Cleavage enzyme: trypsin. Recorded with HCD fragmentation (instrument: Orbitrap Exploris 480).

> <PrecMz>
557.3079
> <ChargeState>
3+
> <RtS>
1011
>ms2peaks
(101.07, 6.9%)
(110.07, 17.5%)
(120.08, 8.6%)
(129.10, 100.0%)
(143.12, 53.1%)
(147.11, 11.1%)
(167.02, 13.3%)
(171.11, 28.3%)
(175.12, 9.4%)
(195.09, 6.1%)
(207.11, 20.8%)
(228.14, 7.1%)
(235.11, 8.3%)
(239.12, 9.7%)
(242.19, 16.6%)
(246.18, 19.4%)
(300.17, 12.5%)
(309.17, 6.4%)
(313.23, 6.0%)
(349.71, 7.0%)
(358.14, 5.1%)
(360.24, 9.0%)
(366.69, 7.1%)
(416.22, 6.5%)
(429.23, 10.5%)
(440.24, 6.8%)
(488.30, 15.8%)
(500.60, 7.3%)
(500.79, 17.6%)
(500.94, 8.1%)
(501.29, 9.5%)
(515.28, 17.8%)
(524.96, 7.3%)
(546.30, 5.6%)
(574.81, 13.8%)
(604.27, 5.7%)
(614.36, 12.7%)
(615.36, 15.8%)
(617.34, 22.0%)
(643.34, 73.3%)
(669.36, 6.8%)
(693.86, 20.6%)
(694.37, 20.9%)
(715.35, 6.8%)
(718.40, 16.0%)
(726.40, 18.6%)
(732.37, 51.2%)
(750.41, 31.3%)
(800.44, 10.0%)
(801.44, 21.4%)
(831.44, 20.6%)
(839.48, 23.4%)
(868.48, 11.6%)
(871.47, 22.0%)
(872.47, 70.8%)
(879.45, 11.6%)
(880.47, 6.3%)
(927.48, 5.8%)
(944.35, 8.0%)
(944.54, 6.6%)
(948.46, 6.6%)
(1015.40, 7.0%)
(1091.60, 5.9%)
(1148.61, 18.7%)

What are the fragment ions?
imm(Q)	101.07
imm(H)	110.07
imm(F)	120.08
y1-H2O	129.10
a2	143.12
y1	147.11
b2	171.11
internal-HG	195.09
internal-TH	239.12
y5-H2O 2+	300.17
y5 2+	309.17
y3	360.24
y6 2+	366.69
y7 2+	416.22
y4	488.30
y13 3+	500.60
y13 3+ 13C	500.94
y9 2+	546.30
y10 2+	574.81
y5	617.34
y11 2+	643.34
y12 2+	693.86
y12 2+ 13C	694.37
y6-NH3	715.35
b7	726.40
y6	732.37
y13 2+	750.41
y7	831.44
b8	839.48
y9	1091.60
y10	1148.61

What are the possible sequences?
AVLTHGFLVDEQGRK
Probability: 0.99
Probably co-isolated: LKAWVGPDVK [z=2] - b2 242.19, y2 246.18, b3 313.23, y5 515.28, y6 614.36, y7 800.44, y8 871.47